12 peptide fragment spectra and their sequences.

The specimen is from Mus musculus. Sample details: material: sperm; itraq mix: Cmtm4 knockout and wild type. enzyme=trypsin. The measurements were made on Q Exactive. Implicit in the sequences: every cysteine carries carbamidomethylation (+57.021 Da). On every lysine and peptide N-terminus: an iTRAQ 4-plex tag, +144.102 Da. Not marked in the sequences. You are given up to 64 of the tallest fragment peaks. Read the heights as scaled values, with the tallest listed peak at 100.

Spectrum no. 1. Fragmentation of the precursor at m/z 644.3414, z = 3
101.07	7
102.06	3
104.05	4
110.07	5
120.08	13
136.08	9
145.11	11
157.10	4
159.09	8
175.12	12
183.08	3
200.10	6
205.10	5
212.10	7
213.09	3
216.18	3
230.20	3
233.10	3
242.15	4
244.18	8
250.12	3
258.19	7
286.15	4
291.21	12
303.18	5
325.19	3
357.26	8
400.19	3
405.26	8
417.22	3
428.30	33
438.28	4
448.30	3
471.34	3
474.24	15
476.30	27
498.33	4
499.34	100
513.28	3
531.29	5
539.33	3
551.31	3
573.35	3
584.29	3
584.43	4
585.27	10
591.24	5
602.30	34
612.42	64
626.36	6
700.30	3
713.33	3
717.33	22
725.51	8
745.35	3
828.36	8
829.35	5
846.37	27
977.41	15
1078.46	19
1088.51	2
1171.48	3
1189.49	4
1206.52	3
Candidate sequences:
#1 VIAALLQTMEDQGNQR, 0.99
Chemical formula: C78[13C]3H139N24[15N]O27S | Calculated mass: 1930.0064 Da | Explained intensity: 72% | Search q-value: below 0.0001 | Precursor neutral mass: 1930.002 Da | Order not shown by the fragments: none
Labelled peaks: 101.07 = Q immonium, 102.06 = E immonium, 104.05 = M immonium, 145.11 = tag ion, 175.12 = y1, 205.10 = int(TM-CO), 216.18 = a1, 233.10 = int(TM), 242.15 = int(LQ), 244.18 = b1, 286.15 = y2-NH3, 303.18 = y2, 357.26 = b2, 400.19 = y3-NH3, 417.22 = y3, 428.30 = b3, 471.34 = a4, 474.24 = y4, 499.34 = b4, 584.43 = a5, 585.27 = y5-NH3, 602.30 = y5, 612.42 = b5, 700.30 = y6-NH3, 717.33 = y6, 725.51 = b6, 828.36 = y7-H2O, 829.35 = y7-NH3, 846.37 = y7, 977.41 = y8, 1078.46 = y9, 1189.49 = y10-NH3, 1206.52 = y10

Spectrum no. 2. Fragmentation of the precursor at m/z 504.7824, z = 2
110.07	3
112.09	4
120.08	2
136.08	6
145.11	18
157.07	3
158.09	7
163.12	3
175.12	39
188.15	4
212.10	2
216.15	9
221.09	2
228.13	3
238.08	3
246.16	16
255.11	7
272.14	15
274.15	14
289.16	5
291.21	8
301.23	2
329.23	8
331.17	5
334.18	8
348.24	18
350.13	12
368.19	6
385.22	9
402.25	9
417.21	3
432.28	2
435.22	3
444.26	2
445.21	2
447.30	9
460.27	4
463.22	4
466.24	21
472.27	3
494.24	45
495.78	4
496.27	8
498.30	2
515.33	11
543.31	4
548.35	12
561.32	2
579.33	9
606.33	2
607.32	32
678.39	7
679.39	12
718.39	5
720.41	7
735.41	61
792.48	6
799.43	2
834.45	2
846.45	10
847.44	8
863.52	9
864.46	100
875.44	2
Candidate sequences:
#1 EGYIINR, 0.85
#2 EGYILNR, 0.15
The sequence fits with Ile and with Leu.
Chemical formula: C42[13C]3H73N12[15N]O13 | Calculated mass: 1007.5522 Da | Explained intensity: 57% | Precursor neutral mass: 1007.550 Da | Order not shown by the fragments: none
Labelled peaks under the best match: 112.09 = R-NH3 immonium, 136.08 = Y immonium, 145.11 = tag ion, 158.09 = y1-NH3, 175.12 = y1, 221.09 = int(GY), 228.13 = int(IN), 246.16 = a1, 272.14 = y2-NH3, 274.15 = b1, 289.16 = y2, 331.17 = b2, 334.18 = int(GYI), 385.22 = y3-NH3, 402.25 = y3, 466.24 = a3, 494.24 = b3, 495.78 = precursor-H2O++, 496.27 = precursor-NH3++, 498.30 = y4-NH3, 515.33 = y4, 579.33 = a4, 607.32 = b4, 678.39 = y5, 718.39 = y6-NH3, 720.41 = b5, 735.41 = y6, 834.45 = b6

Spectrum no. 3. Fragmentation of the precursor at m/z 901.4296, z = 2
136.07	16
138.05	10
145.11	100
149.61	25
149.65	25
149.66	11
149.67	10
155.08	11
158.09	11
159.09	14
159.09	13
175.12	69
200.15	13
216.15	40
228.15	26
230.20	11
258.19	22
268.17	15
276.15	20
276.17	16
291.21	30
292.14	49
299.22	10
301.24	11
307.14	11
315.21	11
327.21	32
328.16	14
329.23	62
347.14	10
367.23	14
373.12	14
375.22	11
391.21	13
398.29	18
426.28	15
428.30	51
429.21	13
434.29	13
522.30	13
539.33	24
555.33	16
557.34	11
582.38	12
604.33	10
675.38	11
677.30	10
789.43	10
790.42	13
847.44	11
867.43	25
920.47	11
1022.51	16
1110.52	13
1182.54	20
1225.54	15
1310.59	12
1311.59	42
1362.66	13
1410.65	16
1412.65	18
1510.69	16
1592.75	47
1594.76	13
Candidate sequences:
#1 FGIDDQDYQNSVTR, 0.90
Chemical formula: C74[13C]3H116N21[15N]O28 | Calculated mass: 1800.8400 Da | Explained intensity: 23% | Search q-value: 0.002 | Precursor neutral mass: 1800.845 Da | Order not shown by the fragments: G2-D4, Q6-D7, Y8-V12
Labelled peaks: 136.07 = Y immonium, 145.11 = tag ion, 158.09 = y1-NH3, 175.12 = y1, 276.17 = y2, 434.29 = a3, 867.43 = y7, 1110.52 = y9, 1225.54 = y10, 1510.69 = y13

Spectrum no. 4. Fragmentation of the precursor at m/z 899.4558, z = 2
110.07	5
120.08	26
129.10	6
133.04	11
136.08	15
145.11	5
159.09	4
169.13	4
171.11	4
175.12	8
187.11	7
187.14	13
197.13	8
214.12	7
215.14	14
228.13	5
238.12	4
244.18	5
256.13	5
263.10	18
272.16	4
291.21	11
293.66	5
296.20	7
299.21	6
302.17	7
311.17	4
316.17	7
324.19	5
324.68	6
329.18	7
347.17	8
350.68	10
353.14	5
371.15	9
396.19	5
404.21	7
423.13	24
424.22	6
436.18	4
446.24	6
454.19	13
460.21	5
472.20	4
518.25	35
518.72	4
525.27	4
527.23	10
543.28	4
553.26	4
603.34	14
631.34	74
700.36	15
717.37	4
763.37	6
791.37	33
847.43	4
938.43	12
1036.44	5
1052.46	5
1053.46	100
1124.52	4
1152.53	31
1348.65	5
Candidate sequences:
#1 VCNICFDVLTLGGVS, 0.99
Chemical formula: C75[13C]3H128N19[15N]O24S2 | Calculated mass: 1796.8923 Da | Explained intensity: 66% | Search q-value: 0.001 | Precursor neutral mass: 1796.897 Da | Order not shown by the fragments: L9-S15
Labelled peaks: 120.08 = F immonium, 133.04 = C(cam) immonium, 145.11 = tag ion, 171.11 = int(LG), 187.11 = y2-H2O, 187.14 = int(LT-CO), 197.13 = int(LT-H2O), 214.12 = int(GGV), 215.14 = int(LT), 228.13 = int(NI), 244.18 = b1, 263.10 = int(FD), 272.16 = int(TLG), 329.18 = int(TLGG), 404.21 = b2, 423.13 = int(CFD), 518.25 = b3, 603.34 = a4, 631.34 = b4, 763.37 = a5, 791.37 = b5, 938.43 = b6, 1036.44 = b7-NH3, 1053.46 = b7, 1152.53 = b8, 1348.65 = b10-H2O

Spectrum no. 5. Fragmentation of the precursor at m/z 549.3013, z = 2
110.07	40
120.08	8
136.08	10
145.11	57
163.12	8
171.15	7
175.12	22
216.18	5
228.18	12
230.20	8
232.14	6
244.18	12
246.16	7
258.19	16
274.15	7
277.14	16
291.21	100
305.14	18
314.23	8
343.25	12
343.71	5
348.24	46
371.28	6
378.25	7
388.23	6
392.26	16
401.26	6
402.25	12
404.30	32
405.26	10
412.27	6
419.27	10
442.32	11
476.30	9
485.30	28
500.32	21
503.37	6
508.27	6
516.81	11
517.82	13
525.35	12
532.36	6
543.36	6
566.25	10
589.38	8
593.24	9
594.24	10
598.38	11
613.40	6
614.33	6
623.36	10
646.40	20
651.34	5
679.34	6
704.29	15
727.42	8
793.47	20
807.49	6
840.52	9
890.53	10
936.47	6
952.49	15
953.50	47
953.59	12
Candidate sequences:
#1 CFGGLQK, 0.99
Chemical formula: C43[13C]6H80N12[15N]2O12S | Calculated mass: 1096.5943 Da | Explained intensity: 33% | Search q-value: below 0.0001 | Precursor neutral mass: 1096.588 Da | Order not shown by the fragments: none
Labelled peaks: 120.08 = F immonium, 145.11 = tag ion, 277.14 = a1, 291.21 = y1, 305.14 = b1, 401.26 = y2-H2O, 402.25 = y2-NH3, 419.27 = y2, 532.36 = y3, 566.25 = b4, 589.38 = y4, 646.40 = y5, 651.34 = a5, 679.34 = b5, 793.47 = y6

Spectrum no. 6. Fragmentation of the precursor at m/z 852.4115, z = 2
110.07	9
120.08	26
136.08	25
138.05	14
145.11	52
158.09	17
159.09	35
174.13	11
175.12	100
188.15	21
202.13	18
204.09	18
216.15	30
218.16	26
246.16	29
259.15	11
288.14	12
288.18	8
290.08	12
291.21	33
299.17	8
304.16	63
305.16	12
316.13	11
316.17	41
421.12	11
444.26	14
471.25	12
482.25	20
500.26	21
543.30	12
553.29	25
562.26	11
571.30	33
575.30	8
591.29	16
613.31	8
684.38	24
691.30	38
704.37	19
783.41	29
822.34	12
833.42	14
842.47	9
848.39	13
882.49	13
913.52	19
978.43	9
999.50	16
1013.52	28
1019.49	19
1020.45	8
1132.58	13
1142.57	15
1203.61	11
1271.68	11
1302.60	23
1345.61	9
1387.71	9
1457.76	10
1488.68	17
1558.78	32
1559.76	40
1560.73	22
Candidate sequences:
#1 AWCEMVGIQYFR, 0.99
Chemical formula: C75[13C]3H114N19[15N]O19S2 | Calculated mass: 1702.8082 Da | Explained intensity: 42% | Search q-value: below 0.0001 | Precursor neutral mass: 1702.808 Da | Order not shown by the fragments: Q9-F11
Labelled peaks: 120.08 = F immonium, 136.08 = Y immonium, 145.11 = tag ion, 158.09 = y1-NH3, 159.09 = W immonium, 175.12 = y1, 188.15 = a1, 216.15 = b1, 288.14 = int(MVG), 299.17 = int(GIQ), 305.16 = y2-NH3, 421.12 = int(CEM), 562.26 = b3, 613.31 = y4, 691.30 = b4, 783.41 = y6, 822.34 = b5, 882.49 = y7, 978.43 = b7, 1013.52 = y8, 1142.57 = y9, 1302.60 = y10, 1488.68 = y11

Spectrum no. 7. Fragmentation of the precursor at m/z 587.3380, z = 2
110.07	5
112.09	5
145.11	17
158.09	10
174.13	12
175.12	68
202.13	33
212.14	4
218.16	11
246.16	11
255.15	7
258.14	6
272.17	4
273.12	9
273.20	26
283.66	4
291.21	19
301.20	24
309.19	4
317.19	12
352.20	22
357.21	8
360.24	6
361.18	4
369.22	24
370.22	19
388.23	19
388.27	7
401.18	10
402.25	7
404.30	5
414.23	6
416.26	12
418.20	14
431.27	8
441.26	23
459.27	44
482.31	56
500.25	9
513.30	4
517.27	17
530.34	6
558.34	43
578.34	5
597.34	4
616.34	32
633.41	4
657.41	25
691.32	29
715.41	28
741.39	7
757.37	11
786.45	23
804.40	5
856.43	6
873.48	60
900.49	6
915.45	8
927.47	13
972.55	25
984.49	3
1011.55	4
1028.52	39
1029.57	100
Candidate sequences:
#1 GVSAVVVGADR, 0.99
Chemical formula: C47[13C]3H88N15[15N]O16 | Calculated mass: 1172.6635 Da | Explained intensity: 58% | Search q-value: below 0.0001 | Precursor neutral mass: 1172.661 Da | Order not shown by the fragments: A9-D10
Labelled peaks: 112.09 = R-NH3 immonium, 145.11 = tag ion, 158.09 = y1-NH3, 174.13 = a1, 175.12 = y1, 202.13 = b1, 258.14 = int(VSA), 273.12 = y2-NH3, 273.20 = a2, 301.20 = b2, 357.21 = int(VSAV), 360.24 = a3, 361.18 = y3, 370.22 = b3-H2O, 388.23 = b3, 401.18 = y4-NH3, 418.20 = y4, 431.27 = a4, 441.26 = b4-H2O, 459.27 = b4, 500.25 = y5-NH3, 517.27 = y5, 530.34 = a5, 558.34 = b5, 578.34 = precursor-H2O++, 616.34 = y6, 657.41 = b6, 715.41 = y7, 786.45 = y8, 873.48 = y9, 972.55 = y10

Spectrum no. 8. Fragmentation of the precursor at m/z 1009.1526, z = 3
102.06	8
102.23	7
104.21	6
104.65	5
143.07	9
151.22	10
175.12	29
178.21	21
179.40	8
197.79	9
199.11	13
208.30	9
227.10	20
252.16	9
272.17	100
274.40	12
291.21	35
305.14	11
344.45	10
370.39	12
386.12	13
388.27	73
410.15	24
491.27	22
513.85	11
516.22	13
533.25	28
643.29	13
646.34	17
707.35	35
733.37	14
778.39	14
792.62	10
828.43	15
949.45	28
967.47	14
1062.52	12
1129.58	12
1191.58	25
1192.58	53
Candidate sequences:
#1 AQFTDAGNLEPETSLDPQSFSLPTCR, 0.90
Chemical formula: C127[13C]3H201N34[15N]O46S | Calculated mass: 3024.4257 Da | Explained intensity: 40% | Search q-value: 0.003 | Precursor neutral mass: 3024.436 Da | Order not shown by the fragments: A1-F3, T4-D5, G7-N8, L9-E10, P11-D16, P17-Q18, S19-F20, P23-C25
Labelled peaks: 102.06 = E immonium, 175.12 = y1, 491.27 = b3, 516.22 = y4-NH3, 533.25 = y4, 643.29 = int(PETSLD), 646.34 = y5, 707.35 = b5, 733.37 = y6, 778.39 = b6, 949.45 = b8, 967.47 = y8, 1191.58 = b10, 1192.58 = y10

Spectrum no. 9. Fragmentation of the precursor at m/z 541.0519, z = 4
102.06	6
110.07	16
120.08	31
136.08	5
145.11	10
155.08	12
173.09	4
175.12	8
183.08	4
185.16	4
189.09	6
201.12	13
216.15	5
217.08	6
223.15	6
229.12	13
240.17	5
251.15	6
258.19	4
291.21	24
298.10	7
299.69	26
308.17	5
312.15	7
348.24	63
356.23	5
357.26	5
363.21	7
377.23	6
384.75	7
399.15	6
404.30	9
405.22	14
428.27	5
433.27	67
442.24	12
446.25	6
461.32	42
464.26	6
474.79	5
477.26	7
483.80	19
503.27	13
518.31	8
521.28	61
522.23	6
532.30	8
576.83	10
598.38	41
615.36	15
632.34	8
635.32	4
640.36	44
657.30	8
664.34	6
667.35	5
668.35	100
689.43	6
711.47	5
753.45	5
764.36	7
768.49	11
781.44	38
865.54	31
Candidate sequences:
#1 AFTGFIVEADTPGIHIGK, 0.99
Chemical formula: C95[13C]6H157N23[15N]2O27 | Calculated mass: 2160.1823 Da | Explained intensity: 84% | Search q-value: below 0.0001 | Precursor neutral mass: 2160.178 Da | Order not shown by the fragments: V7-E8, A9-D10
Labelled peaks: 102.06 = E immonium, 110.07 = H immonium, 120.08 = F immonium, 145.11 = tag ion, 155.08 = int(PG), 189.09 = int(DT-CO), 201.12 = int(VE-CO), 216.15 = b1, 217.08 = int(DT), 223.15 = int(IH-CO), 229.12 = int(VE), 251.15 = int(IH), 291.21 = y1, 299.69 = y4++, 308.17 = int(GIH), 348.24 = y2, 356.23 = y5++, 363.21 = b2, 384.75 = y6++, 405.22 = int(PGIH), 433.27 = y7++, 446.25 = b3-H2O, 461.32 = y3, 464.26 = b3, 474.79 = y8-H2O++, 483.80 = y8++, 503.27 = b4-H2O, 518.31 = int(PGIHI), 521.28 = b4, 532.30 = y9-H2O++, 576.83 = y10++, 598.38 = y4, 632.34 = y11-H2O++, 640.36 = a5, 668.35 = b5, 711.47 = y5, 753.45 = a6, 768.49 = y6, 781.44 = b6, 865.54 = y7

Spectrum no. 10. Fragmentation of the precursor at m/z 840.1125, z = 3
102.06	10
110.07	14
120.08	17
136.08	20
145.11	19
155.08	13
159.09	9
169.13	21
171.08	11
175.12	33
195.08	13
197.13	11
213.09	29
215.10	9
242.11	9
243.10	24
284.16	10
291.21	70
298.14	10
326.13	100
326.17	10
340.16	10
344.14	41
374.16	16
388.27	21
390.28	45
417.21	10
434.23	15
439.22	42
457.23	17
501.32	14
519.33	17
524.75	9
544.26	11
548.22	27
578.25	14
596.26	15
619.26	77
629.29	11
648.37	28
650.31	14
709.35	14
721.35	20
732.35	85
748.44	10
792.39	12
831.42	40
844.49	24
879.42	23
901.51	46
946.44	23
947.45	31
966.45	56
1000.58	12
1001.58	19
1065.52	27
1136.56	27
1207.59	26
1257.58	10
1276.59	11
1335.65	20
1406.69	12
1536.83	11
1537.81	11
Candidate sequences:
#1 GGCEAIVDTGTSLLVGPVEEVK, 0.99
Chemical formula: C103[13C]6H184N26[15N]2O37S | Calculated mass: 2517.3240 Da | Explained intensity: 38% | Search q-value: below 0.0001 | Precursor neutral mass: 2517.316 Da | Order not shown by the fragments: G1-E4, T9-L14, P17-V18
Labelled peaks: 102.06 = E immonium, 145.11 = tag ion, 291.21 = y1, 326.17 = int(PVE), 390.28 = y2, 457.23 = int(VEEV), 501.32 = y3-H2O, 519.33 = y3, 548.22 = b4, 619.26 = b5, 648.37 = y4, 732.35 = b6, 831.42 = b7, 844.49 = y6, 901.51 = y7, 946.44 = b8, 1000.58 = y8

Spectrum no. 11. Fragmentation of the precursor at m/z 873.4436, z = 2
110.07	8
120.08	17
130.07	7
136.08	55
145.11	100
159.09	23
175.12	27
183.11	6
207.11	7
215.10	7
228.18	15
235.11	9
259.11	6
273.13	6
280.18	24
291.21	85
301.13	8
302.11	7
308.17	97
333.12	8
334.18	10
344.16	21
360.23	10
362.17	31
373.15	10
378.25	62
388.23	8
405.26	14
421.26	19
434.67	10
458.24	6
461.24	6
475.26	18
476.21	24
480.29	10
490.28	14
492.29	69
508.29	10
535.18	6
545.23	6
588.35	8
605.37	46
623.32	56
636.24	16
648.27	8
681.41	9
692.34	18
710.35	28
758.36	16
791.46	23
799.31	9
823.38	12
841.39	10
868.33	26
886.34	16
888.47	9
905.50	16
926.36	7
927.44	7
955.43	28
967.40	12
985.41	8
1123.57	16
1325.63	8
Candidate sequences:
#1 YISDSMNWLNSK, 0.99
Chemical formula: C72[13C]6H120N18[15N]2O23S | Calculated mass: 1744.8698 Da | Explained intensity: 69% | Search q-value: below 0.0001 | Precursor neutral mass: 1744.873 Da | Order not shown by the fragments: none
Labelled peaks: 136.08 = Y immonium, 145.11 = tag ion, 159.09 = W immonium, 273.13 = int(NW-CO), 280.18 = a1, 291.21 = y1, 301.13 = int(NW), 308.17 = b1, 333.12 = int(SMN), 360.23 = y2-H2O, 378.25 = y2, 421.26 = b2, 475.26 = y3-NH3, 480.29 = a3, 490.28 = b3-H2O, 492.29 = y3, 508.29 = b3, 588.35 = y4-NH3, 605.37 = y4, 623.32 = b4, 692.34 = b5-H2O, 710.35 = b5, 791.46 = y5, 823.38 = b6-H2O, 841.39 = b6, 888.47 = y6-NH3, 905.50 = y6, 927.44 = a7, 955.43 = b7, 1123.57 = y8, 1325.63 = y10

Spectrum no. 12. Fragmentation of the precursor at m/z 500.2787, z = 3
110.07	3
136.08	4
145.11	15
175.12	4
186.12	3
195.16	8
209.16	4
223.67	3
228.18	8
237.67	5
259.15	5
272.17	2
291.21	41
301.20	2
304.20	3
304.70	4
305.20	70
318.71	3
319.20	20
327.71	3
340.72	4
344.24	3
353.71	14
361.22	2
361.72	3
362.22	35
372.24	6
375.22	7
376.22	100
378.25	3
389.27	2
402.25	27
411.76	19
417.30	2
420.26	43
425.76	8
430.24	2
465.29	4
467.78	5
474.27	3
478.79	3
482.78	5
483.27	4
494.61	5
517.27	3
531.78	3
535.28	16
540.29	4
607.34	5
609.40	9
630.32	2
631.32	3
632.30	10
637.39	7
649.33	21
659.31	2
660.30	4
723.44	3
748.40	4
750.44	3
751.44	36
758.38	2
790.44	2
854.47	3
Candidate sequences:
#1 KGYNVNDEK, 0.99
Chemical formula: C57[13C]9H107N16[15N]3O20 | Calculated mass: 1497.8153 Da | Explained intensity: 60% | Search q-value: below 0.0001 | Precursor neutral mass: 1497.814 Da | Order not shown by the fragments: none
Labelled peaks: 136.08 = Y immonium, 145.11 = tag ion, 209.16 = b1++, 237.67 = b2++, 291.21 = y1, 319.20 = b3++, 376.22 = b4++, 402.25 = y2-H2O, 417.30 = b1, 420.26 = y2, 425.76 = b5++, 474.27 = b6-NH3++, 482.78 = b6++, 494.61 = precursor-NH3+++, 517.27 = y3-H2O, 531.78 = b7-NH3++, 535.28 = y3, 540.29 = b7++, 609.40 = a3, 631.32 = y4-H2O, 632.30 = y4-NH3, 637.39 = b3, 649.33 = y4, 723.44 = a4, 748.40 = y5, 751.44 = b4